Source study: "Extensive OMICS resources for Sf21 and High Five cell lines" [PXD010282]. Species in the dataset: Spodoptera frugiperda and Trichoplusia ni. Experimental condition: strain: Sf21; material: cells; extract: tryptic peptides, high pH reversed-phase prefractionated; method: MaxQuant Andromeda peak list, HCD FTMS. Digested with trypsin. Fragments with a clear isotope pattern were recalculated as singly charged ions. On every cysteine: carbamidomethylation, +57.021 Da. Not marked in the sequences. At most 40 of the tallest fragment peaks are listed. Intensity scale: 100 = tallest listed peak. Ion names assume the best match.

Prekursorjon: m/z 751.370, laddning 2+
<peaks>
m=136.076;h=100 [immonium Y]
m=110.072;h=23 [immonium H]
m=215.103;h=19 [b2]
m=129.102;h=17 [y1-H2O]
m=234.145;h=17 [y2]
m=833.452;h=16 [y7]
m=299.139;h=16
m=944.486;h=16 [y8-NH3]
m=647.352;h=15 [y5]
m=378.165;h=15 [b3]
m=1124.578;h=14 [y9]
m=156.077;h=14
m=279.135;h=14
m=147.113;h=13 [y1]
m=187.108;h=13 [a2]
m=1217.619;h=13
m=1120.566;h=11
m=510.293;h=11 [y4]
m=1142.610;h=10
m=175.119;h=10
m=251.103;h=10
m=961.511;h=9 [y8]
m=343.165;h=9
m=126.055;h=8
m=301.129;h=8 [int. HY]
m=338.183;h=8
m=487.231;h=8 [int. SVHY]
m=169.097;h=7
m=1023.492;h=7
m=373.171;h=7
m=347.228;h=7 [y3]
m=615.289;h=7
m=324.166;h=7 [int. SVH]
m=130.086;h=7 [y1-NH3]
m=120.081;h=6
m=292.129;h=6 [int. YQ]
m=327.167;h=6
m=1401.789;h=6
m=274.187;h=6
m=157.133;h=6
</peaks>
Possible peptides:
1) VDYYQSVHYLSK (0.99)
Molecular formula: C70H100N16O21 | Matched intensity: 65% | Bond coverage: 9 of 11 | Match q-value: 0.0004 | Precursor neutral mass: 1500.725 Da